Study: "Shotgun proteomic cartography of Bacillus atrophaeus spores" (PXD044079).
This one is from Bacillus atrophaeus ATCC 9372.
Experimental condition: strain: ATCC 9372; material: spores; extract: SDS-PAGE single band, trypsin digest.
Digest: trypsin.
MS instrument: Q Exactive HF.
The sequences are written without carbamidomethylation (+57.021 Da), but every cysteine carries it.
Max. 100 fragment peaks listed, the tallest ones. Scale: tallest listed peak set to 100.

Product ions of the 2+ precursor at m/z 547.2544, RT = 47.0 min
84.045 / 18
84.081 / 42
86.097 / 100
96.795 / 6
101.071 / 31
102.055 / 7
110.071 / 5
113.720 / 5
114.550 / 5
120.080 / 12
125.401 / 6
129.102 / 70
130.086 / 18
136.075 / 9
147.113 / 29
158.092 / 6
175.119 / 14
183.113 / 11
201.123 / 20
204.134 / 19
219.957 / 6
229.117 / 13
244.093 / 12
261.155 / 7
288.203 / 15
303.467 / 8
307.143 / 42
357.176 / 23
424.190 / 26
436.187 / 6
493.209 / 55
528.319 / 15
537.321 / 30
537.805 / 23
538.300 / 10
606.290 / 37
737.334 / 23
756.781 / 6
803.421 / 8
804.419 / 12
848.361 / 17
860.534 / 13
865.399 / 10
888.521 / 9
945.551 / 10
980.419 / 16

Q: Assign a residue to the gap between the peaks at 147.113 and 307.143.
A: Here the gap is 160.030, a match for cysteine (C) with carbamidomethylation with its residue mass of 160.031.

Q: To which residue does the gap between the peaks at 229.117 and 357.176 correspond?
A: The distance between the peaks is 128.059, which fits the residue mass of glutamine (Q), 128.059.

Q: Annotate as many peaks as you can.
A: y1 +K 147.113; y2 +C 307.143; y3 +E 436.187; y4 +G 493.209; y5 +I 606.290; y6 +M 737.334; y7 +Q 865.399; y8 +D 980.419; b2 +LD 229.117; b3 +Q 357.176; y1-H2O 129.102; y1-NH3 130.086; y7-NH3 848.361; y7-H2O++ 424.190; a2 201.123; internal-DQ 244.093; immonium E-H2O 84.045; immonium K-NH3 84.081; immonium L/I 86.097; immonium Q 101.071; immonium E 102.055

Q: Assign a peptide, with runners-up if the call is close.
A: LDQMIGECK
Confidence: 99%

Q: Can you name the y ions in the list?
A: y1, y2, y3, y4, y5, y6, y7 and y8.

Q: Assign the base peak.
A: That peak, m/z 86.097, is immonium L/I: the immonium ion of leucine or isoleucine.

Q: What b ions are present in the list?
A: b2 and b3.

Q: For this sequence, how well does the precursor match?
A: Since the calculated m/z is 547.2545, the error works out to -0.1 ppm.